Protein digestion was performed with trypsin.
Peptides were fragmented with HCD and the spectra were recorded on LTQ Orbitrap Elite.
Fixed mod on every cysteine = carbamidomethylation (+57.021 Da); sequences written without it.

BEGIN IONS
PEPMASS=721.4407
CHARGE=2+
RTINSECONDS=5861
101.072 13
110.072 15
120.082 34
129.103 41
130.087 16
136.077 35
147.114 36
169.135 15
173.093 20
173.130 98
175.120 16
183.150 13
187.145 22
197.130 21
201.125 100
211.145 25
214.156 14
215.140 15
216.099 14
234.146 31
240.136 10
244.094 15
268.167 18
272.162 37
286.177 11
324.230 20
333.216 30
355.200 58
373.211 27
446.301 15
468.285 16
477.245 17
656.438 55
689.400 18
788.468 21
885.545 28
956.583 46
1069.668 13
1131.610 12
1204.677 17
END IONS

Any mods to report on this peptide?
No, none to report.

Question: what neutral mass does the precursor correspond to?
1440.867 Da. Working: subtract the proton mass 1.00728 from the m/z, then multiply by 2.

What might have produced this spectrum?
* SLATIATQPLIVSK (confident)

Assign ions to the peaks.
{"101.072": "immonium Q", "129.103": "y1-H2O", "130.087": "y1-NH3", "147.114": "y1", "173.093": "AT internal", "173.130": "a2", "183.150": "PL-CO internal", "187.145": "TI-CO internal", "197.130": "TI-H2O internal", "201.125": "b2", "211.145": "PL internal", "215.140": "TI internal", "234.146": "y2", "268.167": "LAT-H2O internal", "272.162": "b3", "286.177": "LAT internal", "324.230": "PLI internal", "333.216": "y3", "355.200": "b4-H2O", "373.211": "b4", "446.301": "y4", "468.285": "b5-H2O", "656.438": "y6", "885.545": "y8", "956.583": "y9", "1069.668": "y10"}

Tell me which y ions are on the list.
y1, y2, y3, y4, y6, y8, y9 and y10.

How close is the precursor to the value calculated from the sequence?
The calculated m/z is 721.4349, so the error is +8.1 ppm.

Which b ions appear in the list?
b2, b3 and b4.

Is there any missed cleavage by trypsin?
The peptide contains none.